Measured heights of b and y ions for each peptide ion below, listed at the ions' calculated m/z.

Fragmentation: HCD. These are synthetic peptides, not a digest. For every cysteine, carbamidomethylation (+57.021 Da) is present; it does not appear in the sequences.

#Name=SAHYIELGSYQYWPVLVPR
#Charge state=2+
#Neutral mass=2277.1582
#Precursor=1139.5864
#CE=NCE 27
            Peak              m/z    интенсивность        отнесение
               1          175.119               42               y1
               2          272.172               63               y2
               3          296.135               47               b3
               4          371.240               51               y3
               5          459.199               77               b4
               6          572.283               41               b5
               7          680.445               89               y6
               8          701.325               78               b6
               9          814.409               80               b7
              10          866.525               46               y7
              11         1121.526               36              b10
              12         1464.763              100              y12
              13         1577.848               43              y13
              14         1819.974               50              y15
//

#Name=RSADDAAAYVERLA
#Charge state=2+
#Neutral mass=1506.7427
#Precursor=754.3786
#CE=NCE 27
            Peak              m/z    интенсивность        отнесение
               1          203.139                4               y2
               2          359.240               23               y3
               3          430.204               81               b4
               4          545.231              100               b5
               5          653.313               58           b12^2+
               6          709.855               35           b13^2+
               7          758.343               12               b8
               8          921.406               16               b9
               9          963.526               91               y9
              10         1020.474               11              b10
              11         1078.553               60              y10
              12         1149.517               19              b11
              13         1351.649                9              y13
//

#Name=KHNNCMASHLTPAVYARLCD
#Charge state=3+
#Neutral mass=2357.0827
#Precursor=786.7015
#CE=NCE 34
            Peak              m/z    интенсивность        отнесение
               1          134.045                3               y1
               2          266.161               11               b2
               3          294.075                3               y2
               4          380.204                3               b3
               5          407.159                2               y3
               6          532.763                3            y9^2+
               7          540.727               24            b9^2+
               8          563.261                3               y4
               9          597.269                9           b10^2+
              10          634.298                9               y5
              11          647.793                9           b11^2+
              12          787.393               89           y14^2+
              13          797.361               19               y6
              14          856.355                7               b7
              15          896.429               17               y7
              16          943.387               22               b8
              17          967.467               15               y8
              18         1064.519              100               y9
              19         1080.446                4               b9
              20         1165.567               35              y10
              21         1278.651               10              y11
//

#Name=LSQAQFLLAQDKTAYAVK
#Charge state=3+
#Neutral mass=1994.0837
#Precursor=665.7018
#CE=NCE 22
            Peak              m/z    интенсивность        отнесение
               1          147.113               10               y1
               2          201.123               43               b2
               3          317.218                5               y3
               4          329.182               16               b3
               5          400.219               13               b4
               6          512.277                8            y9^2+
               7          528.278               25               b5
               8          547.796               24           y10^2+
               9          604.338               24           y11^2+
              10          660.880               16           y12^2+
              11          734.414               51           y13^2+
              12          798.443               57           y14^2+
              13          833.962              100           y15^2+
              14          875.462               10           b16^2+
              15          895.488               14               y8
              16          897.991               77           y16^2+
              17          941.507               69           y17^2+
//

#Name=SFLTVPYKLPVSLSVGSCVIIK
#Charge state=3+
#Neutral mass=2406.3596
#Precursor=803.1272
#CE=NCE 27
            Peak              m/z    интенсивность        отнесение
               1          147.113               12               y1
               2          235.108               29               b2
               3          260.197                7               y2
               4          348.192               13               b3
               5          373.281                6               y3
               6          449.239               17               b4
               7          548.308               20               b5
               8          573.832                5           b10^2+
               9          632.380                5               y5
              10          679.889                8           y13^2+
              11          719.412               20               y6
              12          776.433              100               y7
              13          875.502               31               y8
              14          930.537               81           y17^2+
              15          962.534               40               y9
              16          980.071               12           y18^2+
              17         1018.050                7           b19^2+
              18         1030.595               15           y19^2+
              19         1049.603               10               b9
              20         1075.618                9              y10
              21         1162.650               14              y11
              22         1245.724                7              b11
              23         1358.771               21              y13
              24         1471.855                4              y14
//

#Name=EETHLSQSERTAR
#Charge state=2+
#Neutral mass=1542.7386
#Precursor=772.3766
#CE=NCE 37
            Peak              m/z    интенсивность        отнесение
               1          175.119               76               y1
               2          246.156               10               y2
               3          259.092               10               b2
               4          347.204               11               y3
               5          497.199               50               b4
               6          503.305               23               y4
               7          592.810               40           y10^2+
               8          610.283               41               b5
               9          643.334              100           y11^2+
              10          707.855               45           y12^2+
              11          934.470               37               y8
              12         1047.554                9               y9
//

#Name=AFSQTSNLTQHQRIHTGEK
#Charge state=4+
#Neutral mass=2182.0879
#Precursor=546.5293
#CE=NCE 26
            Peak              m/z    интенсивность        отнесение
               1          147.113                4               y1
               2          219.113               29               b2
               3          306.145                5               b3
               4          484.767                2            y8^2+
               5          521.278                2           y13^3+
               6          535.251                2               b5
               7          538.278               12           b14^3+
               8          550.289                7           y14^3+
               9          553.297                5            y9^2+
              10          571.283                2               y5
              11          583.964               33           b15^3+
              12          583.971               33           y15^3+
              13          617.326                3           y10^2+
              14          626.657                7           y16^3+
              15          636.654                3           b17^3+
              16          655.668              100           y17^3+
              17          667.850               12           y11^2+
              18          704.691                6           y18^3+
              19          724.392                5           y12^2+
              20          781.413                9           y13^2+
              21          824.929               19           y14^2+
              22          875.443               50           b15^2+
              23          875.453               50           y15^2+
//